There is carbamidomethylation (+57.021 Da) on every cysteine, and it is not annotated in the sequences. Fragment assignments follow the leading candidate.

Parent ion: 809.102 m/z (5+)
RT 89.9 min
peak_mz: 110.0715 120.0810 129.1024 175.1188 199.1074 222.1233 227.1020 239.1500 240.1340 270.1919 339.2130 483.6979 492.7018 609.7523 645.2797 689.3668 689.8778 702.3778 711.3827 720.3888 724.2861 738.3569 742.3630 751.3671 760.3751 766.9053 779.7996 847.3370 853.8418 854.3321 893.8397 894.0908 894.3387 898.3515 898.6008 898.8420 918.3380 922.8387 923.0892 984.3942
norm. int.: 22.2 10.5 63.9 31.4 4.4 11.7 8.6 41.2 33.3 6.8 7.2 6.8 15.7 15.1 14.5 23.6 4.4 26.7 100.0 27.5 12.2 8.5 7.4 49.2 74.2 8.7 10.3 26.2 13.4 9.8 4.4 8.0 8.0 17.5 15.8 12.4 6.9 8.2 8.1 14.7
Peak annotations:
m/z 175.1188: y1+ +R
m/z 645.2797: y5+
m/z 847.3370: y7+ +SD
m/z 984.3942: y8+ +H
m/z 492.7018: y8++
m/z 609.7523: y10++ +SF
m/z 724.2861: y12++ +ND
m/z 853.8418: y14++ +MQ
m/z 483.6979: y8-H2O++
m/z 779.7996: y13-NH3++
m/z 239.1500: b2-H2O+
m/z 240.1340: b2-NH3+
m/z 120.0810: b2-H2O++
m/z 110.0715: imm(H)
Proposed sequence: QKPES(+79.97)DDDS(+79.97)DRENKGEDTEMQNDSFHSDSHMDR (prob. 0.25); QKPESDDDS(+79.97)DRENKGEDT(+79.97)EMQNDSFHSDSHMDR (prob. 0.20); QKPES(+79.97)DDDSDRENKGEDT(+79.97)EMQNDSFHSDSHMDR (prob. 0.10)
Measured neutral mass: 4040.474 Da

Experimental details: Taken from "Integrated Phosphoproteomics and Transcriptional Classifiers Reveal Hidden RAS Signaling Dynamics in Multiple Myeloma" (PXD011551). Species of origin: Homo sapiens. The sample: health: multiple myeloma; strain: MM.1S; extract: phosphopeptide enrichment (Fe3+-IMAC). Peptides were generated by digestion with trypsin. The instrument in this experiment was Q Exactive Plus; ions were fragmented by HCD.